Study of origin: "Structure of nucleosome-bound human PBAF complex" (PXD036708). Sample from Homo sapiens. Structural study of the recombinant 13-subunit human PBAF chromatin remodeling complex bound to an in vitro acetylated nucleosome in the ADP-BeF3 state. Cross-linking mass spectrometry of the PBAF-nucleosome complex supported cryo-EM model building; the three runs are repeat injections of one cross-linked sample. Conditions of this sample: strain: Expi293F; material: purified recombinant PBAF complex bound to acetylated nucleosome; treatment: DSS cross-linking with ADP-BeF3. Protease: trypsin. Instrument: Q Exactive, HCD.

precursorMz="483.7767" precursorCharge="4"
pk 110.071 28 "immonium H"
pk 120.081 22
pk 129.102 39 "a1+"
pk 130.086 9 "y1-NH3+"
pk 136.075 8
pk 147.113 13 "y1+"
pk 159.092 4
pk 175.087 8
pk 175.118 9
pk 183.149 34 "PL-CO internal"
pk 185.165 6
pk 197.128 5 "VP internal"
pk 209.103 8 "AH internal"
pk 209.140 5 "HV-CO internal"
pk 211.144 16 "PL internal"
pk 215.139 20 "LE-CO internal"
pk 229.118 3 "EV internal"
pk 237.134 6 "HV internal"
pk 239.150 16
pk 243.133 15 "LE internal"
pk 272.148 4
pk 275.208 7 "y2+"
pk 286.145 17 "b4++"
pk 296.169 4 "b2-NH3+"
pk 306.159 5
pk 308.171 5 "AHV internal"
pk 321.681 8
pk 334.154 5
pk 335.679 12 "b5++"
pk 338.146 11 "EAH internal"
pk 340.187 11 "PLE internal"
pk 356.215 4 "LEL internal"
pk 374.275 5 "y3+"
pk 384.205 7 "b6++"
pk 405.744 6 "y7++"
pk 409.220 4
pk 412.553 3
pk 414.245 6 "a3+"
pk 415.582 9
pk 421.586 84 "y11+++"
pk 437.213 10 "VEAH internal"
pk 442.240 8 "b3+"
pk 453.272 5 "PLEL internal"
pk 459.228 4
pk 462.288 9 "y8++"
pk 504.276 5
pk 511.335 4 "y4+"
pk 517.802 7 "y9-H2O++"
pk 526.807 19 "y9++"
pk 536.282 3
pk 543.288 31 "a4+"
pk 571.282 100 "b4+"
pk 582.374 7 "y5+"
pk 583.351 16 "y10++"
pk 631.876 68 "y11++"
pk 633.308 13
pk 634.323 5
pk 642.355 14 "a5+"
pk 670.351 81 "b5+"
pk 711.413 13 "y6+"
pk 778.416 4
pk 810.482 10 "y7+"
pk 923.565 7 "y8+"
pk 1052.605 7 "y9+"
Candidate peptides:
  (+57.02)-VREEVPLELVEAHVKK (confidence 0.55)
  VRE(+57.02)EVPLELVEAHVKK (confidence 0.15)
Neutral mass: 1931.078 Da